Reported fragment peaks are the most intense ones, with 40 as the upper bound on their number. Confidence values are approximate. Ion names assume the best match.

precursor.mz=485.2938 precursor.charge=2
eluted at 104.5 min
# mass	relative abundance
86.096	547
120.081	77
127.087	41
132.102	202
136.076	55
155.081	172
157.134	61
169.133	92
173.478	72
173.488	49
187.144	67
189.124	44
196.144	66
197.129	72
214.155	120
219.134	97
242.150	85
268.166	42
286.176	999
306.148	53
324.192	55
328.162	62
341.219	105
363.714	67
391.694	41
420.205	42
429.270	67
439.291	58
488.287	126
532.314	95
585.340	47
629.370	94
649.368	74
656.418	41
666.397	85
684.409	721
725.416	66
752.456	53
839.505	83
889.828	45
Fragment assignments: y1 +I 132.102, y2 +G 189.124, y3 +P 286.176, y6 +FPV 629.370, b2 +QI 242.150, b3 +V 341.219, b4 +F 488.287, b5 +P 585.340, b6 +V 684.409, y3-18 268.166, b3-17 324.192, b6-18 666.397, a2 214.155, a6 656.418, internal PG-28 127.087, internal PG 155.081, internal PV-28 169.133, internal PV 197.129, immonium L/I 86.096, immonium F 120.081
Peptide matches:
* QIVFPVPGI, very high
Mods: none | Calculated mass: 968.5695 Da | Mass error: +3.7 ppm | Matched intensity: 75% | Backbone bonds with an ion: 7 of 8 | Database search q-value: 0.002 | From protein: Inositol 1,4,5-trisphosphate-gated calcium channel ITPR3 (ITPR3, Q14573) | Protein positions: 2135-2143 | Precursor neutral mass: 968.573 Da

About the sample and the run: Sampled organism(s): Homo sapiens. Sample conditions: run type: fraction series; strain: SK-N-MC expressing HLA-A*02:01; material: cells; health: Ewing sarcoma; treatment: untreated; extract: HLA class I peptides (bb7.2 immunoprecipitation); fraction: 6. Digestion protocol: none (no protease). The data come from Orbitrap Fusion.